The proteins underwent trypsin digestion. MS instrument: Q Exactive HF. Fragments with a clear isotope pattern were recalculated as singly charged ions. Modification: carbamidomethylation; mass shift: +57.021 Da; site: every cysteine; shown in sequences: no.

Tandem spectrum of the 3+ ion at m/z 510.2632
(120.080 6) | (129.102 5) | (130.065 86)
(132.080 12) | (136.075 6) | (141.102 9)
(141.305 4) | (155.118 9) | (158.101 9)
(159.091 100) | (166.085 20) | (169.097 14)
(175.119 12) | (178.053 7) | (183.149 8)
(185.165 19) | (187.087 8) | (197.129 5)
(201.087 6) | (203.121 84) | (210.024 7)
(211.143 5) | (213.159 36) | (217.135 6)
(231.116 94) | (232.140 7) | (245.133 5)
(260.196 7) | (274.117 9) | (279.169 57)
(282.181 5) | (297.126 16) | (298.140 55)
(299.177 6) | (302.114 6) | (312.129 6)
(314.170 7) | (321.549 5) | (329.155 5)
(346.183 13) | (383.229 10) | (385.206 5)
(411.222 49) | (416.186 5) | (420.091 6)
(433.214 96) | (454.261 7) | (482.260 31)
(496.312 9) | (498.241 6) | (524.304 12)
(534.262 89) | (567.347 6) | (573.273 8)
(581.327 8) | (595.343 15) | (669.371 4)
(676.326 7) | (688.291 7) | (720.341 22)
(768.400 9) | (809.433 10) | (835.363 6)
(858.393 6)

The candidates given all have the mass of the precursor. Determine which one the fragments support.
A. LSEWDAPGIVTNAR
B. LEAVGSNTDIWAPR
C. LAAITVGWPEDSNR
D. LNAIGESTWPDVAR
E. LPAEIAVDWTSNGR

Option E: LPAEIAVDWTSNGR. Counting the matched b and y ions gives 1 for A, 2 for B, 1 for C, 2 for D and 13 for E.

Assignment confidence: 99%
Fragment matches:
imm. W 159.091
y4+ 433.214
y5+ 534.262
int. PAE 298.140
b4+ 411.222
int. PAEIA 482.260
y6+ 720.341
b6+ 595.343
y3+ 346.183
y1+ 175.119
b5+ 524.304
b8+ 809.433
a4+ 383.229
a5+ 496.312
a2+ 183.149
int. PAEIAV 581.327
y2+ 232.140
int. AEI 314.170
a6+ 567.347
y7+ 835.363
y4-NH3+ 416.186
int. AEIA 385.206
b2+ 211.143
b3+ 282.181
y3-NH3+ 329.155